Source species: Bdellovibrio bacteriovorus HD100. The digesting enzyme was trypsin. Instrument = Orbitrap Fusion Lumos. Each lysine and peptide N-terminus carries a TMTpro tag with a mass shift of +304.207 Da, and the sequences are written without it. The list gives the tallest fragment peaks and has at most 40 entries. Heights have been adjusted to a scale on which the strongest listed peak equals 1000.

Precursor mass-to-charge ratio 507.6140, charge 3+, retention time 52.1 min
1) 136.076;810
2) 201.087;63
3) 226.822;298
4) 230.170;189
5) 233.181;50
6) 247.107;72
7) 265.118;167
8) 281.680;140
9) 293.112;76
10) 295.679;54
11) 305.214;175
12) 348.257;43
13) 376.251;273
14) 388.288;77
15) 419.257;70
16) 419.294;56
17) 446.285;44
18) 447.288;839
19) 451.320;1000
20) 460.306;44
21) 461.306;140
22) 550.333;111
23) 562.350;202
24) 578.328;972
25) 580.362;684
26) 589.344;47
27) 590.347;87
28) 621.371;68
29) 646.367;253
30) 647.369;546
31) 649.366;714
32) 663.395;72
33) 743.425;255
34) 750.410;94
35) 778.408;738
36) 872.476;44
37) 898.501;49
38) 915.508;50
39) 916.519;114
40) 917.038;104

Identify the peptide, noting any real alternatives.
AAMAEYEK
Assignment confidence: confident, 99%
Runners-up: none close

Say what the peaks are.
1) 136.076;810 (immonium Y)
2) 201.087;63 (internal-AE)
3) 226.822;298 (?)
4) 230.170;189 (?)
5) 233.181;50 (?)
6) 247.107;72 (?)
7) 265.118;167 (internal-EY-CO)
8) 281.680;140 (y2-H2O^2)
9) 293.112;76 (internal-EY)
10) 295.679;54 (?)
11) 305.214;175 (whole tag)
12) 348.257;43 (a1)
13) 376.251;273 (b1)
14) 388.288;77 (?)
15) 419.257;70 (?)
16) 419.294;56 (a2)
17) 446.285;44 (?)
18) 447.288;839 (b2)
19) 451.320;1000 (y1)
20) 460.306;44 (?)
21) 461.306;140 (?)
22) 550.333;111 (a3)
23) 562.350;202 (y2-H2O)
24) 578.328;972 (b3)
25) 580.362;684 (y2)
26) 589.344;47 (?)
27) 590.347;87 (?)
28) 621.371;68 (a4)
29) 646.367;253 (?)
30) 647.369;546 (?)
31) 649.366;714 (b4)
32) 663.395;72 (?)
33) 743.425;255 (y3)
34) 750.410;94 (a5)
35) 778.408;738 (b5)
36) 872.476;44 (y4)
37) 898.501;49 (?)
38) 915.508;50 (?)
39) 916.519;114 (?)
40) 917.038;104 (?)

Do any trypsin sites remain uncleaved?
Zero missed sites.

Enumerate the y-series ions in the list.
y1, y2, y3 and y4.

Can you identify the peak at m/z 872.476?
You are looking at y4 at m/z 872.476, which corresponds to the last 4 residues (EYEK), charge 1+.

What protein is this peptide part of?
Chemotaxis protein (B9G79_03120, A0A1Z3N586), residues 100 to 107.